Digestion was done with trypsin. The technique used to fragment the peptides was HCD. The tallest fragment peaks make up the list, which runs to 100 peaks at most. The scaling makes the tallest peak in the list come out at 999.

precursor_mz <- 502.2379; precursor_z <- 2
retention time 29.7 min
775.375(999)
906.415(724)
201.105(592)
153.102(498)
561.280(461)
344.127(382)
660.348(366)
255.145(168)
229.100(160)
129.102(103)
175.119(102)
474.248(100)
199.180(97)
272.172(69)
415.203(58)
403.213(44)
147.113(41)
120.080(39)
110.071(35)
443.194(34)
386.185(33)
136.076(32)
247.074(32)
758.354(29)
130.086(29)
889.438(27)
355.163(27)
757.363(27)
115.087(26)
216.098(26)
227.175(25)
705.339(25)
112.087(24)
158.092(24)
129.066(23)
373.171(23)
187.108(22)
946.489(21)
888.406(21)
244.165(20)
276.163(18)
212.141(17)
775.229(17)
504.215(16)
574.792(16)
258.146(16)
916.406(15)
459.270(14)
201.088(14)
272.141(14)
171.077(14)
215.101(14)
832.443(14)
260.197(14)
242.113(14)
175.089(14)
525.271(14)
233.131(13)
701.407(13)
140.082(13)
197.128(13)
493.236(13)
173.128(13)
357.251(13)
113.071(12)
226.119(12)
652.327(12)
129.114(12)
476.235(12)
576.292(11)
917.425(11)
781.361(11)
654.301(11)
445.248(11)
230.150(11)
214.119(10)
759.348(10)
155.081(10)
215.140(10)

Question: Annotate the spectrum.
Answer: 175.119 -> y1 +R, 272.172 -> y2 +P, 403.213 -> y3 +M, 474.248 -> y4 +A, 561.280 -> y5 +S, 660.348 -> y6 +V, 775.375 -> y7 +D, 906.415 -> y8 +M, 229.100 -> b2 +PM, 344.127 -> b3 +D, 443.194 -> b4 +V, 158.092 -> y1-NH3, 255.145 -> y2-NH3, 386.185 -> y3-NH3, 272.141 -> y5-H2O^2+, 757.363 -> y7-H2O, 758.354 -> y7-NH3, 888.406 -> y8-H2O, 201.105 -> a2, 415.203 -> a4, 493.236 -> precursor-H2O^2+, 187.108 -> internal-VS, 215.101 -> internal-DV, 247.074 -> internal-MD, 258.146 -> internal-VSA, 373.171 -> internal-DVSA, 112.087 -> imm. R-NH3, 129.114 -> imm. R

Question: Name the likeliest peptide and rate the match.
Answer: {"PMDVSAMPR": 0.99}